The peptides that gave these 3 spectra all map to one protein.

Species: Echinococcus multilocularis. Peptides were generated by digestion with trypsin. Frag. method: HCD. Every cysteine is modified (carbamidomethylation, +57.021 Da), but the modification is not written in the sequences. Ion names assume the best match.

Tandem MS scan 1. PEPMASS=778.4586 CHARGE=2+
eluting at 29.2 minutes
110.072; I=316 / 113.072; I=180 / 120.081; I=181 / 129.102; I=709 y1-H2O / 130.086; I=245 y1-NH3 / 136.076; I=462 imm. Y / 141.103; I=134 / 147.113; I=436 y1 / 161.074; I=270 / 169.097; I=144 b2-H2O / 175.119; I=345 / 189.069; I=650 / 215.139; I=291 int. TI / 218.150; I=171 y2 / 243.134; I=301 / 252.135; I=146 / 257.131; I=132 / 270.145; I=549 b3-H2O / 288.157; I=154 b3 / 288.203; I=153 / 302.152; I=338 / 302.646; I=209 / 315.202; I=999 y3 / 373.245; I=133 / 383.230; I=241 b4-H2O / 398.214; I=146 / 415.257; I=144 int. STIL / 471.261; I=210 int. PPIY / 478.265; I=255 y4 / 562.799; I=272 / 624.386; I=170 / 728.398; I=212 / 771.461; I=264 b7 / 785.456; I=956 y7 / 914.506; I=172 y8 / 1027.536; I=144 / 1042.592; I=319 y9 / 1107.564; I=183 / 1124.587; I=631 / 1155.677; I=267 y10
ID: VSTILKEPPIYPAK - near certain

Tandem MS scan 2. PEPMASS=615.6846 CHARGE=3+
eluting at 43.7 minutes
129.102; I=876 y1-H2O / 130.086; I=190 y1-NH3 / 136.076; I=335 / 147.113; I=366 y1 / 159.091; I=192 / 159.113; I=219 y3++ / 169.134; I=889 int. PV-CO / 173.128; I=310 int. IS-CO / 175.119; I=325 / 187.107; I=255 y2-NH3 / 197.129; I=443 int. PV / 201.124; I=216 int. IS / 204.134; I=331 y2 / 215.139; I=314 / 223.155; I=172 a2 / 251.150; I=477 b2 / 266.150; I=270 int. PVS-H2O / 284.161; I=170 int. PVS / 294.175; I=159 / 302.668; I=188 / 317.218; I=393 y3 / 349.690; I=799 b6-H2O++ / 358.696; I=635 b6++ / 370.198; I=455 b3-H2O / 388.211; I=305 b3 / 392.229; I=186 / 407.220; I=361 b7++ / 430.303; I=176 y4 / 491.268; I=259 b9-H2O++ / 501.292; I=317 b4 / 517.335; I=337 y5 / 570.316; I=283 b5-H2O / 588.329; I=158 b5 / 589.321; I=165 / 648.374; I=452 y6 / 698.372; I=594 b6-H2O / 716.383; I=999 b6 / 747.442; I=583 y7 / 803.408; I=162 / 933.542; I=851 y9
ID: HLHISQPVSVVMSLLGK - near certain

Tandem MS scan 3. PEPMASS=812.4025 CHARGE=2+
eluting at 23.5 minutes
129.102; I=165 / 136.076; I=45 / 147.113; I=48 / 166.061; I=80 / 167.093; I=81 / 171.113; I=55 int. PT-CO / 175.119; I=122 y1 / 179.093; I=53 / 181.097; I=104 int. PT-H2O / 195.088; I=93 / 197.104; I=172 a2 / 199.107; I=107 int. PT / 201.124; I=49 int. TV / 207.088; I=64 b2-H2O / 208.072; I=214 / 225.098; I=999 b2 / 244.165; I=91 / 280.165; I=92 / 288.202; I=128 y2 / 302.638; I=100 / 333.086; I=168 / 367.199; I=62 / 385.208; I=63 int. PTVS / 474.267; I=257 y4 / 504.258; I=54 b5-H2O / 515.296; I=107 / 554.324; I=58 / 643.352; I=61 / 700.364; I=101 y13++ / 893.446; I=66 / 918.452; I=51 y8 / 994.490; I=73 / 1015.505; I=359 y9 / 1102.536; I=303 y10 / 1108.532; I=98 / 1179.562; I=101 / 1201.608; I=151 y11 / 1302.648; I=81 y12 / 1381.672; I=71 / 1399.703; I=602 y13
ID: SHPTVSPSLEDGEIR - near certain

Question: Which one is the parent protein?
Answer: Telomerase protein component 1 (EmuJ_001036600, A0A068YDL3).